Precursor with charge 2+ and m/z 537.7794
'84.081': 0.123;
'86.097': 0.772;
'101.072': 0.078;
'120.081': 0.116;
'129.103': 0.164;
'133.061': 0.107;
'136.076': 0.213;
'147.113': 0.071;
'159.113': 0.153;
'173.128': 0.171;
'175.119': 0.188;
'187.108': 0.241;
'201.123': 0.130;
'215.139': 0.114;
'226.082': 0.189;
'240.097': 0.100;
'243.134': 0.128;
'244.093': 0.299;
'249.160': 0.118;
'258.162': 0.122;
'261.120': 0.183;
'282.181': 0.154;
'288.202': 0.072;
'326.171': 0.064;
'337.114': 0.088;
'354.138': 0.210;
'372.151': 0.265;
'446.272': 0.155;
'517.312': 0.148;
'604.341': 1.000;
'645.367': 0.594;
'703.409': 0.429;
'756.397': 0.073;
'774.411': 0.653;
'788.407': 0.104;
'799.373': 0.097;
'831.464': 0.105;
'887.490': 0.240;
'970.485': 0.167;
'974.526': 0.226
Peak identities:
y1+ +R: 175.119
y2+ +L: 288.202
y4+ +SA: 446.272
y5+ +A: 517.312
y6+ +S: 604.341
y7+ +V: 703.409
y8+ +Q: 831.464
b2+ +[Formyl]-SQ: 244.093
b3+ +Q: 372.151
b2-H2O+: 226.082
b3-H2O+: 354.138
int VS-CO: 159.113
int VS: 187.108
immonium L/I: 86.097
immonium Q: 101.072
Rank 1: [Formyl]-SQQVSASALR, moderate; else S[Formyl]QQVSASALR, very weak
Neutral mass: 1073.544 Da

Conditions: The sample was obtained from Arabidopsis thaliana. Sample details: strain: Col-0; material: root; treatment: biotin 150 µM, 1 h; extract: streptavidin pull-down of biotinylated proteins. Digestion: trypsin. Instrument: Q Exactive HF. These are deconvoluted peaks, so an ion of higher charge, the precursor included, can appear at its 1+ m/z.